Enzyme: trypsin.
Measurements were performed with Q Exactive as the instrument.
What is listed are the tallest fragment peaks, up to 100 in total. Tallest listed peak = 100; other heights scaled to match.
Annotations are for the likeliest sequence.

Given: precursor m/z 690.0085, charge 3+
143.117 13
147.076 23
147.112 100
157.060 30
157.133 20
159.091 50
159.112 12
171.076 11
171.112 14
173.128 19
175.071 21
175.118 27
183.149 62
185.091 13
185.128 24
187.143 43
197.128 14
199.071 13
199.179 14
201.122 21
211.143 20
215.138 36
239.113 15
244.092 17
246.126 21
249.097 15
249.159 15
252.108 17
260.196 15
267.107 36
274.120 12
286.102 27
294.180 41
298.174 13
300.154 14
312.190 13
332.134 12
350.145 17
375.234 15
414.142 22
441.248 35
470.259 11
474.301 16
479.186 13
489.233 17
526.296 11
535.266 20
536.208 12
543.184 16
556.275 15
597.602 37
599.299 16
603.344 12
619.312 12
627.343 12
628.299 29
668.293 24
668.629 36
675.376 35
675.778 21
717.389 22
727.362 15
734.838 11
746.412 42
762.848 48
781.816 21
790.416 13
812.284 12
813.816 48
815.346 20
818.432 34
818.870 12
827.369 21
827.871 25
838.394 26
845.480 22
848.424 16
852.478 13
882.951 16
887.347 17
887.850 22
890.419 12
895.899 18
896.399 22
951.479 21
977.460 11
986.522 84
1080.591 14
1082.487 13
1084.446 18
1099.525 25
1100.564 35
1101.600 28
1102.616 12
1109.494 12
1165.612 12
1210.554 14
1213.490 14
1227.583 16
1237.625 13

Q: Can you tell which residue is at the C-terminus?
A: Arginine, i.e. R.

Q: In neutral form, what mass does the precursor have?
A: Take the m/z, subtract 1.00728, multiply what remains by 3, and you get 2067.004 Da.

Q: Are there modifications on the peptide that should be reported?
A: No, nothing to report.

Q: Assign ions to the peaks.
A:
y1 +R 175.118
y3 +IS 375.234
y4 +V 474.301
y5 +E 603.344
y6 +N 717.389
y7 +T 818.432
y9 +PA 986.522
y10 +N 1100.564
y11 +H 1237.625
y11²⁺ 619.312
y15²⁺ 882.951
b2 +SS 175.071
b9 1082.487
b2-H2O 157.060
b3-H2O 286.102
a2 147.076
imm. W 159.091

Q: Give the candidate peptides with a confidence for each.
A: SSEWLDIHNPATNEVISR
Conf.: very high
Other possibilities: none in contention

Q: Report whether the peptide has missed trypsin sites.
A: Count: 0.

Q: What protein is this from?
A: Methylmalonate-semialdehyde/malonate-semialdehyde dehydrogenase [acylating], mitochondrial (ALDH6A1, A0A671UE45), residues 43 to 60.

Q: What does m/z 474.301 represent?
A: Ion: y4. m/z: 474.301. Corresponds to the last 4 residues (VISR), charge 1+.

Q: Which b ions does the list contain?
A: b2 and b9.